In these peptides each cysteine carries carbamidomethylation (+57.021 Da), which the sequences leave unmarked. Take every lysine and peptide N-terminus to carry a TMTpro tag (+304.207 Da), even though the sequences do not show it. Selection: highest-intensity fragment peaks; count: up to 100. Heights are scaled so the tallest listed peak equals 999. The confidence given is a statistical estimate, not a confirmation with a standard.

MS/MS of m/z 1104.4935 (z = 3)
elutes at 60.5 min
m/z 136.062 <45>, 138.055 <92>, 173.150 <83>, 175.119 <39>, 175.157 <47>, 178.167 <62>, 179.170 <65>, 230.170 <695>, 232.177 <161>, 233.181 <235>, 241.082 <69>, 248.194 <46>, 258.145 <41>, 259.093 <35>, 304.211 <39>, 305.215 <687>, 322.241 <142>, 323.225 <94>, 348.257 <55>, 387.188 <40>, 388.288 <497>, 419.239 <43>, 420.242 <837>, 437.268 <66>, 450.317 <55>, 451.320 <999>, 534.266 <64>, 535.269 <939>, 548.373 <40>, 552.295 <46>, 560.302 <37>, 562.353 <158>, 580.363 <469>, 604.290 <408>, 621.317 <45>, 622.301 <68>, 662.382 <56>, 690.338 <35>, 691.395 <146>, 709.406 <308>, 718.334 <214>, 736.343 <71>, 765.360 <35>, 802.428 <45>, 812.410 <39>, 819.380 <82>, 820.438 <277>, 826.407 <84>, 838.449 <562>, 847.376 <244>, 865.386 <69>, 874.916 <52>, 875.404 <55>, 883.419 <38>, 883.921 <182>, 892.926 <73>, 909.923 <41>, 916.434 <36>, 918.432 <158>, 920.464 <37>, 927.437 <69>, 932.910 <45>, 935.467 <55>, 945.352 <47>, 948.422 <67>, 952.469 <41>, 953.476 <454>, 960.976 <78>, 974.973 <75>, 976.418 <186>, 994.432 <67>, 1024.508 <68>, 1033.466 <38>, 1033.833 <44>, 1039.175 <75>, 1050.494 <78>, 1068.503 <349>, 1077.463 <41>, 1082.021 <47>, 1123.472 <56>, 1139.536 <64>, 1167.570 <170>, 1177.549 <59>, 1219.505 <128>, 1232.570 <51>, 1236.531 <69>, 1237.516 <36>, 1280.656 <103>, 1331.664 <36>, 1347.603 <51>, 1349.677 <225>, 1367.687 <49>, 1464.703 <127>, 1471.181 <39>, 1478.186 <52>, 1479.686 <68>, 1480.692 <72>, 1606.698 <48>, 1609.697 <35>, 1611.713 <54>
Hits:
- DDS(+79.97)NEEENKDS(+79.97)LVDDEEEK (prob. 99%)
Modifications: phosphorylation on S3 and phosphorylation on S11
Calculated mass: 3310.4473 Da
Precursor error: +3.4 ppm
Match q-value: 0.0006
Species: Mus musculus
Measured neutral mass: 3310.459 Da
Order not fixed by the main ion series: S3-E5, E6-D10
Labelled peaks: 241.082 internal-EE-18; 259.093 internal-EE; 305.215 intact tag; 420.242 b1; 451.320 y1; 535.269 b2; 562.353 y2-18; 580.363 y2; 604.290 b3-98; 662.382 internal-NKD; 691.395 y3-18; 709.406 y3; 718.334 b4-98; 820.438 y4-18; 826.407 b9-98^2; 838.449 y4; 847.376 b5-98; 883.921 b10-98^2; 932.910 b10^2; 935.467 y5-18; 945.352 b5; 953.476 y5; 976.418 b6-98; 1050.494 y6-18; 1068.503 y6; 1167.570 y7; 1219.505 b8-98; 1237.516 b15^2; 1280.656 y8; 1349.677 y9-98; 1464.703 y10-98

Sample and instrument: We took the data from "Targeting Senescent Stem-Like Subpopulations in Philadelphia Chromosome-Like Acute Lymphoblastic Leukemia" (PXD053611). Organism of origin: Mus musculus. The study looks for mechanisms of therapeutic escape in CRLF2-rearranged Ph-like acute lymphoblastic leukemia patient-derived xenografts treated in vivo with the JAK inhibitor ruxolitinib. Leukemia cells harvested at five treatment timepoints from two xenograft models were combined in one TMT16 phosphoproteomics pool. The pool was fractionated, and each run is one fraction. Conditions of this sample: run type: fraction series; material: leukemia cells from xenograft; health: CRLF2-rearranged Ph-like B-cell acute lymphoblastic leukemia; treatment: ruxolitinib in vivo; extract: TiO2 phosphopeptide enrichment; mixed channels: ruxolitinib 0, 3, 7, 28, 56 days in two xenograft models; fraction: 6. Proteolysis: trypsin. Measured on Q Exactive HF (HCD).